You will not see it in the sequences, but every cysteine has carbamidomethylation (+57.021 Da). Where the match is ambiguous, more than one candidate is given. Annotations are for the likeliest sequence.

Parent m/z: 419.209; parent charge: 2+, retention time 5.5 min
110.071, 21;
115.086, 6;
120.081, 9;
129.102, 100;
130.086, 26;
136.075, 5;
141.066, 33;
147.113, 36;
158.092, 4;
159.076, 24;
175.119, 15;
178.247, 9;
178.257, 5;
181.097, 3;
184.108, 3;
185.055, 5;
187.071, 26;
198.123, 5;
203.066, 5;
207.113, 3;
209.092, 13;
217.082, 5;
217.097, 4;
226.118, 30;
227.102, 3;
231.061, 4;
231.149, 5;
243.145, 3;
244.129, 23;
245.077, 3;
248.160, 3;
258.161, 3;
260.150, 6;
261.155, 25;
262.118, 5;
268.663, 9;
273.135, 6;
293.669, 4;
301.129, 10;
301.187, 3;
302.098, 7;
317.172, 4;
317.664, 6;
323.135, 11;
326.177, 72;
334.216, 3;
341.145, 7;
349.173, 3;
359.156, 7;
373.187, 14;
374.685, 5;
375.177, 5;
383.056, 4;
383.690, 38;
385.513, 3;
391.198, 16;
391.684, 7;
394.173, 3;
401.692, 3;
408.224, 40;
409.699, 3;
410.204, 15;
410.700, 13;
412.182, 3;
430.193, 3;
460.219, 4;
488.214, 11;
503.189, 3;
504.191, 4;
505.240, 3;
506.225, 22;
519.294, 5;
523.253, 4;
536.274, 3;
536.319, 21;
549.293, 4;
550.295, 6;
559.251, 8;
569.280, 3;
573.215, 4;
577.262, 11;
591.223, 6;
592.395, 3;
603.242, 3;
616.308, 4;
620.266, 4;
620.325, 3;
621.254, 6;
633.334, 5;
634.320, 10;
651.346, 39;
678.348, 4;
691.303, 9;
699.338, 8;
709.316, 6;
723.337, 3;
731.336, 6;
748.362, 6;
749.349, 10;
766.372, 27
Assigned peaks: {"y1": 147.113, "y2": 261.155, "y3": 408.224, "y4": 536.319, "y4++": 268.663, "y5": 651.346, "y5++": 326.177, "y6": 766.372, "y6++": 383.690, "b2": 187.071, "b3": 302.098, "b4": 430.193, "b5": 577.262, "b6": 691.303, "y1-H2O": 129.102, "y1-NH3": 130.086, "y2-H2O": 243.145, "y2-NH3": 244.129, "y3-NH3": 391.198, "y4-NH3": 519.294, "y4-NH3++": 260.150, "y5-NH3": 634.320, "y5-NH3++": 317.664, "y6-H2O": 748.362, "y6-NH3": 749.349, "y6-H2O++": 374.685, "y6-NH3++": 375.177, "b4-H2O": 412.182, "b5-H2O": 559.251, "a2": 159.076, "precursor-H2O++": 410.204, "precursor-NH3++": 410.700, "int. DN(deam)-CO": 203.066, "int. DN(deam)": 231.061, "int. FN": 262.118, "int. DN(deam)K": 359.156, "int. N(deam)KFN": 505.240, "int. DN(deam)KF": 506.225, "imm F": 120.081}
Top candidate: ADN(deam)KFNK (prob. 0.99)
Modifications: deamidation on N3
Molecular formula: C36H56N10O13
Calculated monoisotopic mass: 836.4028 Da
Intensity explained: 65%
Backbone bonds with an ion: 6 of 6
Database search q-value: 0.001
Observed mass: 836.403 Da

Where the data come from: The specimen is from Homo sapiens. Sample conditions: material: blood plasma IgG; clinical group: healthy control. Protease for the digest: trypsin. Run on Orbitrap Fusion Lumos, fragmented with HCD.